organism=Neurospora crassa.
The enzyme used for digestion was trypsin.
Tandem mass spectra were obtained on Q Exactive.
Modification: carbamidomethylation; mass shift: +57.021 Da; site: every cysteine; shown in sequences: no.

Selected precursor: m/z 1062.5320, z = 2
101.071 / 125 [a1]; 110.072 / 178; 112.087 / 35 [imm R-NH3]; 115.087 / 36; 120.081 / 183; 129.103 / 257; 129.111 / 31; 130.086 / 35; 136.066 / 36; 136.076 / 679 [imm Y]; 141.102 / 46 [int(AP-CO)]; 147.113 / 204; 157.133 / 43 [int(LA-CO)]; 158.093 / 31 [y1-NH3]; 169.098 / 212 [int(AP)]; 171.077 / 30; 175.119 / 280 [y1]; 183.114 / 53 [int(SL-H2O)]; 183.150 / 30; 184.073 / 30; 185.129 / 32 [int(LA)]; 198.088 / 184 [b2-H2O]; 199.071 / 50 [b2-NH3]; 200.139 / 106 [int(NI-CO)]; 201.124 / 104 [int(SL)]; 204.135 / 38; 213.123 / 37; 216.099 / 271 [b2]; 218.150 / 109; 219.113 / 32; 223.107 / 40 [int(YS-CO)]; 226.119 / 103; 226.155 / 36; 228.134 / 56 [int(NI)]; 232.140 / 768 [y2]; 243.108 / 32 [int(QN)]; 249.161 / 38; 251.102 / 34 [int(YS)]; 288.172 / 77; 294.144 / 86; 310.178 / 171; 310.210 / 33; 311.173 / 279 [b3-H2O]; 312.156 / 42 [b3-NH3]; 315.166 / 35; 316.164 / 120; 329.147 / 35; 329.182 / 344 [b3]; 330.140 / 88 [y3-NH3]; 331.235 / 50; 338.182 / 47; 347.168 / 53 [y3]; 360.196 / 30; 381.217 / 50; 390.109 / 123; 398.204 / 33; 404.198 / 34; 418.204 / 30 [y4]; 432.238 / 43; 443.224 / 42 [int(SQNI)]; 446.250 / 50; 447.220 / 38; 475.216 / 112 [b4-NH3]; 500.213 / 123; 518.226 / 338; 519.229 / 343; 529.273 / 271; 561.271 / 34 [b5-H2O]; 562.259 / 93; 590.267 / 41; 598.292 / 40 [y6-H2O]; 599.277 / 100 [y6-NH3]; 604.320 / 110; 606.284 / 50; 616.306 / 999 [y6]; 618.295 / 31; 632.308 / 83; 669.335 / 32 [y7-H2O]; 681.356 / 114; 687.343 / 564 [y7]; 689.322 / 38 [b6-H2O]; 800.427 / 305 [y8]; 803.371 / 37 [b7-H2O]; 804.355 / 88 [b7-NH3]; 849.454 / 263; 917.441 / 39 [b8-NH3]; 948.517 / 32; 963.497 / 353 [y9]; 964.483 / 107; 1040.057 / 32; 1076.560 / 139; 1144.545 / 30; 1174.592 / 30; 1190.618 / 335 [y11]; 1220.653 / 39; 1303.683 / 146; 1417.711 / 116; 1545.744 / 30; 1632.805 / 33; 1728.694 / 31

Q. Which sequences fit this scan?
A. QSLYSQNINLYLAPTADGR
Estimated probability: 0.90

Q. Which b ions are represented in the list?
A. b2 and b3.

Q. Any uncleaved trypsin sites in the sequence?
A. No missed sites.

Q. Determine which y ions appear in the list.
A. y1, y2, y3, y4, y6, y7, y8, y9 and y11.